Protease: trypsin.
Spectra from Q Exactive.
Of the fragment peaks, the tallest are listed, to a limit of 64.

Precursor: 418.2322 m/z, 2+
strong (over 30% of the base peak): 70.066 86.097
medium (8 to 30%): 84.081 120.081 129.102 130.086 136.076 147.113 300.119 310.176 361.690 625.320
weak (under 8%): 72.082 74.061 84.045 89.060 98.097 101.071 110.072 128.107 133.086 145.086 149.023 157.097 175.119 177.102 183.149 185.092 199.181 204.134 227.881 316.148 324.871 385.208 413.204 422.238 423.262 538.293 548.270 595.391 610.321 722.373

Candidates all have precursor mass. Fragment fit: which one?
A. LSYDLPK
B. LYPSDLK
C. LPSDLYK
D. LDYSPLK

Result: C, LPSDLYK.

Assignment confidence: secure
Fragment ions:
  70.07 immonium P
  84.08 immonium K-NH3
  86.10 immonium L/I
  129.10 y1-H2O+
  130.09 y1-NH3+
  136.08 immonium Y
  147.11 y1+
  157.10 internal PS-CO
  183.15 a2+
  185.09 internal PS
  300.12 internal PSD
  310.18 y2+
  361.69 y6++
  385.21 a4+
  413.20 b4+
  423.26 y3+
  538.29 y4+
  625.32 y5+
  722.37 y6+